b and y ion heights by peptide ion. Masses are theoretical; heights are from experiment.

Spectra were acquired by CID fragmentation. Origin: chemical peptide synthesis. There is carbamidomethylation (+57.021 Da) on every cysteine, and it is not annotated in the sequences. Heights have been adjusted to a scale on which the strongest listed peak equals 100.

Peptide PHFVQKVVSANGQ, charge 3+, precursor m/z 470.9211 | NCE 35
  418.742 / 100 (b7^2+)
  632.844 / 99 (b12^2+)
  547.311 / 73 (b10^2+)
  604.333 / 55 (b11^2+)
  511.793 / 43 (b9^2+)
  609.314 / 29 (b5)
  147.076 / 27 (y1)
  235.119 / 26 (b2)
  369.208 / 22 (b6^2+)
  737.409 / 19 (b6)
  481.256 / 13 (b4)
  657.352 / 12 (y12^2+)
  575.278 / 10 (y6)
  204.098 / 10 (y2)
  382.187 / 9 (b3)
  305.161 / 9 (b5^2+)
  476.210 / 8 (y5)
  318.141 / 5 (y3)
  674.347 / 4 (y7)
  836.478 / 4 (b7)
  468.277 / 3 (b8^2+)
  389.178 / 3 (y4)
  935.546 / 2 (b8)
  241.132 / 2 (b4^2+)
  515.288 / 1 (y10^2+)
  802.442 / 1 (y8)
  1176.637 / 1 (y11)
  1022.578 / 1 (b9)

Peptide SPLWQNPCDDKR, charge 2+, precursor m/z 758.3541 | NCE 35
  790.351 / 100 (y6)
  904.394 / 75 (y7)
  609.770 / 59 (y9^2+)
  1213.494 / 48 (b10)
  303.214 / 45 (y2)
  1032.453 / 45 (y8)
  666.312 / 44 (y10^2+)
  726.357 / 41 (b6)
  1218.532 / 39 (y9)
  714.838 / 24 (y11^2+)
  612.314 / 23 (b5)
  1098.467 / 23 (b9)
  484.255 / 22 (b4)
  418.241 / 16 (y3)
  298.176 / 14 (b3)
  1341.589 / 9 (b11)
  693.298 / 6 (y5)
  1331.616 / 5 (y10)
  533.268 / 5 (y4)
  516.730 / 4 (y8^2+)
  983.440 / 2 (b8)
  452.701 / 2 (y7^2+)
  823.410 / 1 (b7)
  395.679 / 1 (y6^2+)
  671.298 / 1 (b11^2+)

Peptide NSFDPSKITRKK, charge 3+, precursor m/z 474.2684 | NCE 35
  610.362 / 100 (y10^2+)
  479.314 / 27 (y8^2+)
  430.787 / 22 (y7^2+)
  653.878 / 18 (y11^2+)
  536.827 / 17 (y9^2+)
  637.846 / 9 (b11^2+)
  202.082 / 8 (b2)
  645.441 / 5 (y5)
  464.178 / 4 (b4)
  349.151 / 3 (b3)
  532.357 / 2 (y4)
  445.224 / 1 (b8^2+)
  323.224 / 1 (y5^2+)
  147.113 / 1 (y1)
  387.271 / 1 (y6^2+)
  266.682 / 1 (y4^2+)
  388.682 / 1 (b7^2+)
  776.357 / 1 (b7)
  275.208 / 1 (y2)
  216.158 / 1 (y3^2+)
  773.536 / 1 (y6)
  860.568 / 1 (y7)
  573.799 / 1 (b10^2+)
  889.441 / 1 (b8)
  561.230 / 1 (b5)
  957.620 / 1 (y8)
  1146.590 / 1 (b10)

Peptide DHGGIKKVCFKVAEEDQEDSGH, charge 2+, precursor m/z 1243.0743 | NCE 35
  1185.561 / 100 (y21^2+)
  1117.031 / 36 (y20^2+)
  1093.513 / 19 (b19^2+)
  1165.540 / 18 (b21^2+)
  1116.408 / 14 (y10)
  1813.890 / 13 (b16)
  1035.999 / 11 (b18^2+)
  1215.476 / 9 (y11)
  1369.741 / 7 (b12)
  1698.863 / 7 (b15)
  1650.670 / 7 (y14)
  1088.521 / 6 (y19^2+)
  672.258 / 6 (y6)
  672.289 / 6 (y12^2+)
  1569.821 / 6 (b14)
  1749.738 / 5 (y15)
  787.285 / 5 (y7)
  1045.370 / 5 (y9)
  1877.833 / 5 (y16)
  916.328 / 5 (y8)
  1440.778 / 4 (b13)
  1270.672 / 4 (b11)
  1343.571 / 4 (y12)
  1142.578 / 3 (b10)
  835.478 / 3 (b8)
  1490.639 / 3 (y13)
  1137.029 / 3 (b20^2+)
  480.220 / 2 (b5)
  736.410 / 2 (b7)
  608.242 / 2 (y11^2+)
  608.315 / 2 (b6)
  415.157 / 2 (y4)
  995.509 / 1 (b9)
  1003.468 / 1 (y17^2+)
  849.935 / 1 (b15^2+)
  939.420 / 1 (y16^2+)
  544.200 / 1 (y5)
  907.449 / 1 (b16^2+)
  1941.949 / 1 (b17)
  367.136 / 1 (b4)
  971.478 / 1 (b17^2+)
  875.373 / 1 (y15^2+)
  825.839 / 1 (y14^2+)
  785.414 / 1 (b14^2+)

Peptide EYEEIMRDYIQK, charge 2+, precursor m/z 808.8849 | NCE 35
  1066.451 / 100 (b8)
  1066.571 / 100 (y8)
  1342.598 / 95 (b10)
  744.364 / 60 (y11^2+)
  551.198 / 59 (b4)
  551.319 / 59 (y4)
  1470.657 / 50 (b11)
  1324.657 / 40 (y10)
  1229.514 / 35 (b9)
  953.487 / 33 (y7)
  598.311 / 26 (y9^2+)
  275.171 / 18 (y2)
  822.447 / 15 (y6)
  662.832 / 14 (y10^2+)
  1195.614 / 12 (y9)
  951.424 / 11 (b7)
  666.346 / 11 (y5)
  388.255 / 9 (y3)
  422.156 / 5 (b3)
  664.282 / 5 (b5)
  1487.720 / 5 (y11)
  615.261 / 4 (b9^2+)
  735.832 / 4 (b11^2+)
  293.113 / 3 (b2)
  795.323 / 2 (b6)
  671.803 / 2 (b10^2+)
  477.247 / 1 (y7^2+)
  476.216 / 1 (b7^2+)
  411.727 / 1 (y6^2+)

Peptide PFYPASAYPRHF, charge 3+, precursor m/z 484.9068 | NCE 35
  604.796 / 100 (y10^2+)
  523.264 / 53 (y9^2+)
  556.299 / 50 (y4)
  644.317 / 37 (b11^2+)
  678.330 / 21 (y11^2+)
  734.351 / 20 (b7)
  408.192 / 19 (b3)
  245.128 / 19 (b2)
  439.219 / 18 (y7^2+)
  166.086 / 17 (y1)
  278.653 / 11 (y4^2+)
  719.362 / 8 (y5)
  360.185 / 5 (y5^2+)
  663.314 / 5 (b6)
  459.246 / 5 (y3)
  576.282 / 5 (b5)
  303.145 / 5 (y2)
  505.245 / 3 (b4)
  790.399 / 2 (y6)
  877.432 / 2 (y7)
  575.788 / 2 (b10^2+)
  897.414 / 1 (b8)
  474.738 / 1 (y8^2+)
  948.469 / 1 (y8)
  1045.521 / 1 (y9)
  230.127 / 1 (y3^2+)
  152.076 / 1 (y2^2+)

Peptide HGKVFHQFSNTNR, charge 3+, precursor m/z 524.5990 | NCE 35
  717.865 / 100 (y12^2+)
  738.353 / 92 (y6)
  491.256 / 64 (b8^2+)
  591.284 / 63 (y5)
  417.722 / 63 (b7^2+)
  353.693 / 55 (b6^2+)
  689.355 / 37 (y11^2+)
  706.378 / 33 (b6)
  866.411 / 29 (y7)
  569.319 / 27 (b5)
  502.239 / 23 (y8^2+)
  504.252 / 19 (y4)
  625.307 / 16 (y10^2+)
  195.088 / 12 (b2)
  699.339 / 11 (b12^2+)
  575.773 / 11 (y9^2+)
  433.709 / 11 (y7^2+)
  285.163 / 7 (b5^2+)
  390.210 / 6 (y3)
  642.318 / 5 (b11^2+)
  422.251 / 4 (b4)
  323.183 / 4 (b3)
  175.119 / 4 (y1)
  369.680 / 2 (y6^2+)
  289.162 / 2 (y2)
  1003.470 / 2 (y8)
  1150.539 / 1 (y9)
  296.146 / 1 (y5^2+)
  834.437 / 1 (b7)
  1249.607 / 1 (y10)
  1068.537 / 1 (b9)
  252.630 / 1 (y4^2+)
  981.505 / 1 (b8)

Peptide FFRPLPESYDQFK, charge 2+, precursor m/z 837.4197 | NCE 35
  1252.600 / 100 (b10)
  1223.594 / 49 (y10)
  1380.658 / 46 (b11)
  661.382 / 38 (b5)
  887.477 / 31 (b7)
  1527.727 / 31 (b12)
  1013.457 / 30 (y8)
  787.362 / 25 (y6)
  451.245 / 25 (b3)
  1137.573 / 16 (b9)
  690.351 / 15 (y11^2+)
  690.833 / 15 (b11^2+)
  422.240 / 12 (y3)
  974.509 / 11 (b8)
  764.367 / 10 (b12^2+)
  294.181 / 8 (y2)
  537.267 / 7 (y4)
  700.330 / 7 (y5)
  626.803 / 3 (b10^2+)
  1126.542 / 2 (y9)
  916.405 / 2 (y7)
  758.435 / 2 (b6)
  295.144 / 2 (b2)
  1379.695 / 2 (y11)
  548.298 / 2 (b4)
  569.290 / 1 (b9^2+)
  507.232 / 1 (y8^2+)
  487.758 / 1 (b8^2+)
  563.774 / 1 (y9^2+)
  444.242 / 1 (b7^2+)
  394.185 / 1 (y6^2+)